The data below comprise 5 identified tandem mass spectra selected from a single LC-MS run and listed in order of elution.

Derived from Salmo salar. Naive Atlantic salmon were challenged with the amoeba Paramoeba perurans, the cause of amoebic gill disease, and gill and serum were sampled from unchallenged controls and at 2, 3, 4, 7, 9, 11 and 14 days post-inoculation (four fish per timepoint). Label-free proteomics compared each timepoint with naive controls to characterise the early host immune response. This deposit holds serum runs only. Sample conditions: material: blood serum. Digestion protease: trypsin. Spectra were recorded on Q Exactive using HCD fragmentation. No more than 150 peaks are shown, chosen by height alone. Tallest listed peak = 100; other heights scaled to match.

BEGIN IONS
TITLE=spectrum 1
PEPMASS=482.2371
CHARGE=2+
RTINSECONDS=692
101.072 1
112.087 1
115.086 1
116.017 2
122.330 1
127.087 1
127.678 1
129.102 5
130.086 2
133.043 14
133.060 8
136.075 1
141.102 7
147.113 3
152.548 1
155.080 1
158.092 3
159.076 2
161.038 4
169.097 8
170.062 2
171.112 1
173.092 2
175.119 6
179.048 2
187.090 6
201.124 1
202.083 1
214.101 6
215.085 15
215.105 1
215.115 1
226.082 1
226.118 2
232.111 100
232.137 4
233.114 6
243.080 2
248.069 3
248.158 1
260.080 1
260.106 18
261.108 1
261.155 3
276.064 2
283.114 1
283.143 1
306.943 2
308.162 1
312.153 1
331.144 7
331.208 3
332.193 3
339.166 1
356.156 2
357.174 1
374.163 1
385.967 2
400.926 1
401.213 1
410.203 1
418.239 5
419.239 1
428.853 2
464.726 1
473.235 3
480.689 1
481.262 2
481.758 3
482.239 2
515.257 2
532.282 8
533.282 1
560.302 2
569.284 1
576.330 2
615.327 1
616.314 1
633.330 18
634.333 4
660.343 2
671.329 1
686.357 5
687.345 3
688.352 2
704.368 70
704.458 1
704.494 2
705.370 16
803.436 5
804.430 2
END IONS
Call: C(cam)VATNSVGR
Assignment confidence: 99%
Precursor mass error: -0.7 ppm
Matched intensity: 70%
Bonds covered: 8 of 8
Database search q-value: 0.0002
Assignments: 232.111 a2, 704.368 y7, 260.106 b2, 633.330 y6, 705.370 y7 iso1, 133.043 a1, 532.282 y5, 331.144 b3, 233.114 a2 iso1, 175.119 y1, 418.239 y4, 686.357 y7-H2O, 803.436 y8, 634.333 y6 iso1, 232.137 y2, 687.345 y7-NH3, 158.092 y1-NH3, 331.208 y3, 473.235 precursor-H2O(2+), 482.239 precursor(2+), 173.092 AT internal, 688.352 y7-NH3 iso1, 515.257 y5-NH3, 308.162 y6-H2O(2+), 261.108 b2 iso1, 215.115 y2-NH3, 533.282 y5 iso1, 112.087 Imm-R-NH3, 202.083 NS internal, 401.213 y4-NH3, 155.080 AT-H2O internal, 171.112 VA internal, 419.239 y4 iso1

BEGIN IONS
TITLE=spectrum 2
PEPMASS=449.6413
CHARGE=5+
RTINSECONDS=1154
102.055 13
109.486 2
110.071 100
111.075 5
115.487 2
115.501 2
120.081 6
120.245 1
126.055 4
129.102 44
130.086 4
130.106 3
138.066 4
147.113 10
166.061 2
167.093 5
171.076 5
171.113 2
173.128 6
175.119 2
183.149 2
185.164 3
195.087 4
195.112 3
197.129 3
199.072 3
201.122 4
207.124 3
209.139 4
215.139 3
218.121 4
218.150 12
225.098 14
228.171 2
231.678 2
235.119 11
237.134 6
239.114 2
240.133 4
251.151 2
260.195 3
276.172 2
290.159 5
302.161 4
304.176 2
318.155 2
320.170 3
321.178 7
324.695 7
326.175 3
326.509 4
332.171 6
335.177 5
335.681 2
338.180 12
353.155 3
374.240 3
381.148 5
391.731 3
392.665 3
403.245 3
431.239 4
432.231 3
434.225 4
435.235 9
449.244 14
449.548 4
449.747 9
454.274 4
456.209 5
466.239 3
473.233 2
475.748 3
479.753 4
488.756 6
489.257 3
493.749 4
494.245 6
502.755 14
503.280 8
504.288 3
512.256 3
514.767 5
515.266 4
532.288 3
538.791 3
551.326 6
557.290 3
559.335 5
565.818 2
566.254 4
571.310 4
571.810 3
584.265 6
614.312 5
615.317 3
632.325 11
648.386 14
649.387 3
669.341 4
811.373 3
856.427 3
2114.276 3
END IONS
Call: HSLPPHPTHVLGEGHPPHVKA
Assignment confidence: 99%
Precursor mass error: -0.5 ppm
Matched intensity: 54%
Bonds covered: 13 of 20
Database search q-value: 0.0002
Protein: Alpha-2-HS-glycoprotein 1 (ahsg1, A0A1S3KKE9)
Location: 377-397
Taxon: Salmo salar
Assignments: 110.071 Imm-H, 648.386 y6, 225.098 b2, 502.755 b9(2+), 102.055 Imm-E, 338.180 b3, 218.150 y2, 235.119 PH internal, 435.235 b4, 324.695 y6(2+), 332.171 PPH internal, 237.134 HV internal, 551.326 y5, 514.767 y10(2+), 335.177 b6(2+), 167.093 GH-CO internal, 559.335 PPHVK internal, 111.075 Imm-H iso1, 669.341 b6, 571.310 y11(2+), 515.266 y10(2+) iso1, 434.225 b8(2+), 493.749 b9-H2O(2+), 209.139 HV-CO internal, 454.274 y4, 431.239 PPHV internal, 195.087 GH internal, 201.122 y2-NH3, 218.121 b4(2+), 504.288 a5, 326.175 b6-H2O(2+), 320.170 b3-H2O, 532.288 b5, 195.112 PP internal, 207.124 PH-CO internal, 571.810 y11(2+) iso1, 649.387 y6 iso1, 335.681 b6(2+) iso1, 239.114 TH internal, 276.172 y5(2+), 171.113 LG internal, 228.171 VK internal

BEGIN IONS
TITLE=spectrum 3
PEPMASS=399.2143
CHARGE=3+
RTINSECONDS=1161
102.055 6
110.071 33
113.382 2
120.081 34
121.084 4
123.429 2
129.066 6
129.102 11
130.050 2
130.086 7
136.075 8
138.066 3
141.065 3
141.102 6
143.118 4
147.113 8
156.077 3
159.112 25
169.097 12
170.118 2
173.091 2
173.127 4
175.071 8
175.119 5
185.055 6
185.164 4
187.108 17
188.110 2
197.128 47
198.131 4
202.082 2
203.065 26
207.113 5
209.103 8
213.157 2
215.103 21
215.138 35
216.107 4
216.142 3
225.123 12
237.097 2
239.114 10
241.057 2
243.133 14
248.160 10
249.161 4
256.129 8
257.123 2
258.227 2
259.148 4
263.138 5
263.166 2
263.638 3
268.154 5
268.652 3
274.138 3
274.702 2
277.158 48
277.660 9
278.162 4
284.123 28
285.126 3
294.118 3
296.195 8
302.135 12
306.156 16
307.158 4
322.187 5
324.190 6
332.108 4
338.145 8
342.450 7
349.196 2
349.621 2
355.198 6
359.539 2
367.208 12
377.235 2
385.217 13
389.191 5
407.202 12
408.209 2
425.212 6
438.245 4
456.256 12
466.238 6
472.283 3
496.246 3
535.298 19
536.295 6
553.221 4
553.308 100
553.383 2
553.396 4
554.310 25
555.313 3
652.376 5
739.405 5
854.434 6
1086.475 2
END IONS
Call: ELVDSVPAHTK
Assignment confidence: 99%
Precursor mass error: -2.8 ppm
Matched intensity: 77%
Bonds covered: 9 of 10
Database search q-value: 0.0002
Protein: Plasma protease C1 inhibitor isoform X1 (LOC106609962, A0ABM3F5N5)
Location: 389-399
Taxon: Salmo salar
Assignments: 553.308 y5, 277.158 y5(2+), 197.128 VP internal, 215.138 a2, 110.071 Imm-H, 284.123 VDS-H2O internal, 203.065 DS internal, 554.310 y5 iso1, 159.112 SV-CO internal, 215.103 VD internal, 535.298 y5-H2O, 187.108 SV internal, 306.156 PAH internal, 243.133 b2, 385.217 y3, 302.135 VDS internal, 407.202 PAHT internal, 225.123 b2-H2O, 169.097 PA internal, 367.208 y3-H2O, 456.256 y4, 129.102 y1-H2O, 248.160 y2, 239.114 HT internal, 277.660 y5(2+) iso1, 209.103 AH internal, 147.113 y1, 175.071 DS-CO internal, 130.086 y1-NH3, 324.190 b3-H2O, 102.055 a1, 185.055 DS-H2O internal, 355.198 SVPA internal, 141.102 PA-CO internal, 854.434 y8, 652.376 y6, 739.405 y7, 268.154 y5-H2O(2+), 278.162 y5(2+) iso2, 198.131 VP internal iso1, 185.164 LV-CO internal, 216.107 VD internal iso1, 307.158 PAH internal iso1, 438.245 y4-H2O, 249.161 y2 iso1, 216.142 a2 iso1, 555.313 y5 iso2, 285.126 VDS-H2O internal iso1, 213.157 LV internal, 408.209 PAHT internal iso1, 188.110 SV internal iso1

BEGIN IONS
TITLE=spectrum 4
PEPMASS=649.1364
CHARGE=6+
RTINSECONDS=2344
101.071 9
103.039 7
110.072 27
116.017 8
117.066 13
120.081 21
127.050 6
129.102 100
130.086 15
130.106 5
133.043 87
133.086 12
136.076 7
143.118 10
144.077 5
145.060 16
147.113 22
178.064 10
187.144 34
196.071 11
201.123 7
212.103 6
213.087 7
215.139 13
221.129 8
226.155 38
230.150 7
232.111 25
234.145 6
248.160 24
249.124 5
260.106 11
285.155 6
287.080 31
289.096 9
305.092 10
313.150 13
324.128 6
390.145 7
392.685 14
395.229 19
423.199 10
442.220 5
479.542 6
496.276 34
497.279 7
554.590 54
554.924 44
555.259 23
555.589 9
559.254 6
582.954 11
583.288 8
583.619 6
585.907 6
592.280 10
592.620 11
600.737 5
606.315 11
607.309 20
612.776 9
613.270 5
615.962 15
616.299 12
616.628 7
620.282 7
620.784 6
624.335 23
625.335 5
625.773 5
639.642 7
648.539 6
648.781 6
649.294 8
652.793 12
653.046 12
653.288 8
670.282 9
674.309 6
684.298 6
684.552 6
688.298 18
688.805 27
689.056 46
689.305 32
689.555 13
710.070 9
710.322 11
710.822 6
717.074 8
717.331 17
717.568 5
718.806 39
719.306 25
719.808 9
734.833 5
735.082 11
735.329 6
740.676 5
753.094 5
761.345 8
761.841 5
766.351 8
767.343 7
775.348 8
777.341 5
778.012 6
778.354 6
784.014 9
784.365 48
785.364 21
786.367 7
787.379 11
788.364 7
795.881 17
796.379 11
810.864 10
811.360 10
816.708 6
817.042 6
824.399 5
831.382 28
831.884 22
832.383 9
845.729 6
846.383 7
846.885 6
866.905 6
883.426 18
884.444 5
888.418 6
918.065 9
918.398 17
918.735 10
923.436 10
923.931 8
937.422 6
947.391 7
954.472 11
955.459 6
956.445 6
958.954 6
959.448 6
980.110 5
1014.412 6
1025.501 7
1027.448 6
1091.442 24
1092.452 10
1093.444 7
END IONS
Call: GSC(cam)VEAM(ox)KPDPKPDGLSEHYDVHADIAAVC(cam)QTFTK
Assignment confidence: 90%
Precursor mass error: -0.2 ppm
Matched intensity: 39%
Bonds covered: 14 of 34
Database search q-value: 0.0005
Protein: Albumin 2 (alb2, Q03156)
Location: 307-341
Taxon: Salmo salar
Assignments: 129.102 y1-H2O, 133.043 Imm-C(cam), 784.365 y6, 496.276 y4, 287.080 b3-H2O, 110.072 Imm-H, 1091.442 b10, 248.160 y2, 624.335 y5, 147.113 y1, 785.364 y6 iso1, 120.081 Imm-F, 607.309 y5-NH3, 395.229 y3, 883.426 y7, 918.398 b25(3+) iso1, 145.060 b2, 130.086 y1-NH3, 392.685 y6(2+), 117.066 a2, 954.472 y8, 1092.452 b10 iso1, 423.199 DVHA internal, 305.092 b3, 918.735 b25(3+) iso2, 101.071 Imm-Q, 918.065 b25(3+), 766.351 y6-H2O, 786.367 y6 iso2, 136.076 Imm-Y, 767.343 y6-NH3, 230.150 y2-H2O, 497.279 y4 iso1, 1025.501 y9, 390.145 C(cam)QT internal, 1027.448 b10-CH4SO, 324.128 HAD internal, 127.050 b2-H2O, 777.341 b21(3+), 130.106 y1-H2O iso1, 442.220 y7(2+), 625.335 y5 iso1

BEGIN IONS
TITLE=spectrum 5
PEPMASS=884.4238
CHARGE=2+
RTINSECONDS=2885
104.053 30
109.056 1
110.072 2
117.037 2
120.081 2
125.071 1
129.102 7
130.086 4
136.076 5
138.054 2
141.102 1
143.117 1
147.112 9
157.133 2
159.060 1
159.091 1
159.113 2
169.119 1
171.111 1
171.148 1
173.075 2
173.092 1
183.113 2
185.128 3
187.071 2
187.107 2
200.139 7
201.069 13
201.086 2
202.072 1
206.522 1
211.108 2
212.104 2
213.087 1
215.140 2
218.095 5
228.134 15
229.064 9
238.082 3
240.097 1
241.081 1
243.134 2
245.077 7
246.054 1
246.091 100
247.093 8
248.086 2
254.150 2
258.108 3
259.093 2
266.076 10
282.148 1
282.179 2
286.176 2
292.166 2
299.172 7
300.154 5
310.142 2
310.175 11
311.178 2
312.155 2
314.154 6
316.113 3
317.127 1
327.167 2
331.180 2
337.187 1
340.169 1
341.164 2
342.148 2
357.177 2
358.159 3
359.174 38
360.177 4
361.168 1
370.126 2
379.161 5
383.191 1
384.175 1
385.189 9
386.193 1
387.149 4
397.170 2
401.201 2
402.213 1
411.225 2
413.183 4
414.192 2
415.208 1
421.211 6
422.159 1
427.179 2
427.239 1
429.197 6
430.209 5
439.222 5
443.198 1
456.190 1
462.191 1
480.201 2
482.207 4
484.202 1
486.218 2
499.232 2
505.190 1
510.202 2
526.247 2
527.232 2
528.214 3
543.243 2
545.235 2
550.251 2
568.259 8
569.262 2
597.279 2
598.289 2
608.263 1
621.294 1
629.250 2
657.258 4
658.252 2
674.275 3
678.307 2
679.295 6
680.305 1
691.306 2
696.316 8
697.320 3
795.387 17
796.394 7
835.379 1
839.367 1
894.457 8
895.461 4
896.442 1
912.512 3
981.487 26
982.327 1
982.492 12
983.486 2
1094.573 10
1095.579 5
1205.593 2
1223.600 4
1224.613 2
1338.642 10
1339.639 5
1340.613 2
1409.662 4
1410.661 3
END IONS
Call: MNLADEISVVQEEYK
Assignment confidence: 99%
Precursor mass error: -3.7 ppm
Matched intensity: 76%
Bonds covered: 13 of 14
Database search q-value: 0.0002
Protein: Alpha-2-macroglobulin (LOC106580921, A0A1S3NRT6)
Location: 230-244
Taxon: Salmo salar
Assignments: 246.091 b2, 359.174 b3, 104.053 Imm-M, 981.487 y8, 795.387 y6, 228.134 NL internal, 982.492 y8 iso1, 310.175 y2, 1338.642 y11, 1094.573 y9, 147.112 y1, 229.064 b2-NH3, 696.316 y5, 894.457 y7, 568.259 y4, 247.093 b2 iso1, 245.077 DE internal, 129.102 y1-H2O, 299.172 NLA internal, 200.139 NL-CO internal, 796.394 y6 iso1, 429.197 LADE internal, 679.295 y5-NH3, 421.211 y3-H2O, 430.209 b4, 136.076 Imm-Y, 218.095 a2, 1339.639 y11 iso1, 1095.579 y9 iso1, 300.154 LAD internal, 439.222 y3, 1223.600 y10, 895.461 y7 iso1, 130.086 y1-NH3, 360.177 b3 iso1, 657.258 b6-NH3, 387.149 QEE internal, 1409.662 y12, 413.183 b4-NH3, 185.128 LA internal, 358.159 DEI internal, 1410.661 y12 iso1, 316.113 ADE internal, 674.275 b6, 258.108 QE internal, 697.320 y5 iso1, 528.214 b5-NH3, 1224.613 y10 iso1, 678.307 y5-H2O, 157.133 LA-CO internal, 357.177 VQE internal, 550.251 y4-H2O, 569.262 y4 iso1, 342.148 b3-NH3, 1205.593 y10-H2O, 215.140 EI-CO internal, 187.071 AD internal, 311.178 y2 iso1, 341.164 b3-H2O, 486.218 VQEE internal, 331.180 a3, 527.232 b5-H2O, 286.176 SVV internal, 187.107 SV internal, 545.235 b5, 259.093 EE internal, 243.134 EI internal, 159.113 SV-CO internal, 292.166 y2-H2O, 241.081 EE-H2O internal, 240.097 QE-H2O internal, 402.213 a4